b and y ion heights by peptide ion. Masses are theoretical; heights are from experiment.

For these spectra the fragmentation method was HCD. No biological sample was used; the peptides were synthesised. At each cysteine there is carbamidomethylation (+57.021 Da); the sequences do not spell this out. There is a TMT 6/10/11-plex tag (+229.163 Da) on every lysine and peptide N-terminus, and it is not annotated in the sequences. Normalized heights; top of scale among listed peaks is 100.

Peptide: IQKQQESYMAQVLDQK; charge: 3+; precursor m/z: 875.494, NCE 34
343.254 14 b1
376.276 28 y1
414.789 7 b3++
471.313 5 b2
478.818 9 b4++
504.334 77 y2
542.848 15 b5++
607.369 36 b6++
619.361 41 y3
650.885 46 b7++
732.445 100 y4
797.937 60 b9++
828.571 2 b3
831.514 29 y5
833.455 51 b10++
897.485 66 b11++
947.019 24 b12++
956.629 3 b4
959.572 13 y6
1003.561 7 b13++
1030.609 18 y7
1061.074 13 b14++
1077.585 2 y14++
1084.688 2 b5
1125.104 1 b15++
1141.614 4 y15++
1161.650 8 y8
1213.730 3 b6
1300.763 2 b7
1324.713 3 y9
1411.745 3 y10
1463.826 1 b8
1540.788 1 y11
1594.866 2 b9

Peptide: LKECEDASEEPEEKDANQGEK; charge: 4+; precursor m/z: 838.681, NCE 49
343.254 41 b1
350.760 7 b2++
376.276 52 y1
415.281 14 b3++
495.296 9 b4++
505.318 14 y2
559.818 12 b5++
562.340 39 y3
617.331 100 b6++
652.850 12 b7++
674.385 3 y8++
690.398 12 y4
696.366 10 b8++
700.512 12 b2
760.887 6 b9++
804.441 13 y5
825.408 3 b10++
851.954 1 y11++
875.478 12 y6
916.476 3 y12++
990.505 7 y7
1118.628 4 b5
1233.655 20 b6
1304.692 4 b7
1391.724 3 b8
1520.767 2 b9
1649.809 2 b10

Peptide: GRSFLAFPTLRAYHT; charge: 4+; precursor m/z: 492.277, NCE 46
120.066 27 y1
222.150 29 b2++
257.124 14 y2
265.666 19 b3++
287.192 7 b1
339.200 33 b4++
395.742 52 b5++
431.261 100 b6++
443.293 4 b2
479.759 3 y8++
491.225 3 y4
492.628 65 b11+++
504.795 81 b7++
516.307 12 b12+++
553.321 19 b8++
570.661 2 b13+++
603.845 41 b9++
616.347 2 b14+++
677.393 11 b4
760.410 4 y6
790.477 13 b5
861.514 25 b6
958.510 9 y8
1008.583 12 b7
1206.683 3 b9

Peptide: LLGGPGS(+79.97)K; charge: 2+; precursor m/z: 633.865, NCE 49
343.254 100 b1
376.276 33 y1
456.338 26 b2
513.360 20 b3
570.381 23 b4
724.456 4 b6

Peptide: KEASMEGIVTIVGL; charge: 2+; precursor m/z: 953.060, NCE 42
189.123 2 y2
587.428 4 b1
596.326 100 b7++
652.868 32 b8++
702.402 8 b9++
716.471 3 b2
752.926 1 b10++
787.508 2 b3
874.540 3 b4
1005.580 2 b5
1134.623 4 b6
1191.644 10 b7
1304.728 3 b8